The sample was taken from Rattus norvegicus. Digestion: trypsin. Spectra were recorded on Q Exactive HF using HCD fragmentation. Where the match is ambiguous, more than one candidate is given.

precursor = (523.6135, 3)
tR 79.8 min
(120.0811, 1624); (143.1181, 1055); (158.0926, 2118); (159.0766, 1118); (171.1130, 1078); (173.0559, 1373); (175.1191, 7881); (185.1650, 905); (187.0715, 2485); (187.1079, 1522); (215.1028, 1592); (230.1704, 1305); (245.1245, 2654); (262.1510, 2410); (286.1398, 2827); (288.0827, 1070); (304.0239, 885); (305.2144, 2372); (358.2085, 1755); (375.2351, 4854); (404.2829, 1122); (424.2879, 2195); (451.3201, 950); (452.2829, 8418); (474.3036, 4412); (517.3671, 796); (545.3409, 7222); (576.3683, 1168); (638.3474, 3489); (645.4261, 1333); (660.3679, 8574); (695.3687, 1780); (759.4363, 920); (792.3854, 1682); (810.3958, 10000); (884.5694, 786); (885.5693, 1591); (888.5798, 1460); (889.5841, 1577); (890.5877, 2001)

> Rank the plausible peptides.
(tmtpro)-FADGDVDAVLSR (near certain)

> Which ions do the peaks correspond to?
120.0811 [immonium F], 143.1181 [int(AV-CO)], 158.0926 [y1-NH3], 159.0766 [int(AD-CO)], 171.1130 [int(AV)], 173.0559 [int(DG)], 175.1191 [y1], 187.0715 [int(AD)], 187.1079 [int(DV-CO)], 215.1028 [int(DV)], 245.1245 [y2-NH3], 262.1510 [y2], 286.1398 [int(VDA)], 288.0827 [int(DGD)], 305.2144 [whole tag], 358.2085 [y3-NH3], 375.2351 [y3], 424.2879 [a1], 452.2829 [b1], 474.3036 [y4], 545.3409 [y5], 638.3474 [b3], 660.3679 [y6], 695.3687 [b4], 759.4363 [y7], 792.3854 [b5-H2O], 810.3958 [b5]

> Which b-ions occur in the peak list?
b1, b3, b4 and b5.